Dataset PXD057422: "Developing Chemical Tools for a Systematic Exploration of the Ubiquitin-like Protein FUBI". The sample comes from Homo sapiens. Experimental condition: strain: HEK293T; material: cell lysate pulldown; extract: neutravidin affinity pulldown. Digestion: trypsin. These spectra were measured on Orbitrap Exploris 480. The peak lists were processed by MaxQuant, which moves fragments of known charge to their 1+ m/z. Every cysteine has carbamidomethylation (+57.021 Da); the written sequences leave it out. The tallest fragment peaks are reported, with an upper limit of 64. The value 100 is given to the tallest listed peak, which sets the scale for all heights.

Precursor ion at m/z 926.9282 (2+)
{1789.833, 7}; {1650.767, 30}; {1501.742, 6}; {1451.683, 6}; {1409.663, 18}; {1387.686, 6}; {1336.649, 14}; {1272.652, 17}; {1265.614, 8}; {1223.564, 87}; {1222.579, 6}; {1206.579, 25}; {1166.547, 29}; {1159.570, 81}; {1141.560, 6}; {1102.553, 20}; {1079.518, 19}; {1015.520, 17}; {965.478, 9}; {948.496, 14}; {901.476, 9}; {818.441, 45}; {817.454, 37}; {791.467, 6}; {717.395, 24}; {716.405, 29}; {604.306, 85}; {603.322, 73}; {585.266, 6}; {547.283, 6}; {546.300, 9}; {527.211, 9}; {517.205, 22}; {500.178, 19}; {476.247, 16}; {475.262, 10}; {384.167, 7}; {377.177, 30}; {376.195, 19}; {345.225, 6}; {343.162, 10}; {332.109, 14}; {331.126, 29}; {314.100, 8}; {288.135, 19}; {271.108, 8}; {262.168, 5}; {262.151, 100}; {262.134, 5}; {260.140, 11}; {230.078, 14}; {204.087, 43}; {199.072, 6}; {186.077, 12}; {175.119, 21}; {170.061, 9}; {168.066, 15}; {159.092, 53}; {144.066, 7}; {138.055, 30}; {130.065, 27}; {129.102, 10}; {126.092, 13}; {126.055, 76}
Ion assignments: y1 +R (175.119), y2 +S (262.151), y3 +N(deam) (377.177), y4 +V (476.247), y5 +A (547.283), y6 +G (604.306), y7 +I (717.395), y8 +T (818.441), y9 +M(ox) (965.478), y10 +N (1079.518), y11 +S (1166.547), y12 +G (1223.564), y13 +L (1336.649), y14 +D (1451.683), b2 +WT (288.135), b4 +ND (517.205), y9-CH4SO (901.476), y10-CH4SO (1015.520), y11-CH4SO (1102.553), y12-CH4SO (1159.570), y13-CH4SO (1272.652), y14-CH4SO (1387.686), b3-H2O (384.167), b4-NH3 (500.178), a2 (260.140), internal ND (230.078), internal TND (331.126), internal NDL (343.162), Imm-W (159.092)
Proposed peptide: WTNDLGSNM(ox)TIGAVN(deam)SR (prob. 95%)
Molecular formula: C76H121N23O29S | Precursor mass error: -0.2 ppm | Matched intensity: 57% | Bond coverage: 15 of 16 | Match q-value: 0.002 | Organism: Gallus gallus | Observed mass: 1851.842 Da